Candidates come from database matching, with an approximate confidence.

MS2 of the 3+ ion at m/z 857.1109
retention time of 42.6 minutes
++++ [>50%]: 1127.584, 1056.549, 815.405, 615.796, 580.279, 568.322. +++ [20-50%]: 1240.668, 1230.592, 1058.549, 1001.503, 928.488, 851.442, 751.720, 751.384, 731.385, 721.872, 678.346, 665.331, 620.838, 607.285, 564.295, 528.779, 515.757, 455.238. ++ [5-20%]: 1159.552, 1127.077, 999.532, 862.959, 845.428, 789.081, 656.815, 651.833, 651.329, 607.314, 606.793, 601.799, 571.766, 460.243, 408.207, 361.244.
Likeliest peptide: GFLHLYNGQEAVLAGALHAMDLTK (prob. 0.99)
Modifications: none | Chemical formula: C116H181N31O33S | Monoisotopic mass: 2568.3159 Da | Mass error: -1.9 ppm | Backbone bonds with an ion: 18 of 23 | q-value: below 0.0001 | Measured neutral mass: 2568.311 Da | Residues whose order the peaks leave open: G1-F2, G8-Q9, M20-D21, L22-K24
Ions assigned:
361.244,y3
607.314,y5
678.346,y6
815.405,y7
408.207,y7 2+
928.488,y8
999.532,y9
1056.549,y10
528.779,y10 2+
1127.584,y11
564.295,y11 2+
1240.668,y12
620.838,y12 2+
862.959,y17 2+
1001.503,y19 2+
751.384,y21 3+
789.081,y22 3+
455.238,b4
568.322,b5
731.385,b6
845.428,b7
515.757,b9 2+
1159.552,b10
580.279,b10 2+
1230.592,b11
615.796,b11 2+
665.331,b12 2+
721.872,b13 2+
571.766,b10-NH3 2+
606.793,b11-H2O 2+
607.285,b11-NH3 2+
656.815,b12-NH3 2+
851.442,parent-NH3 3+
751.720,y21 3+ 13C

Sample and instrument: Species sampled: Flavobacterium sp. F52. Experimental condition: strain: DSM2064 (UW101); material: whole cells; medium: minimal A medium with xyloglucan. Digested with trypsin. Acquisition instrument: Orbitrap Fusion.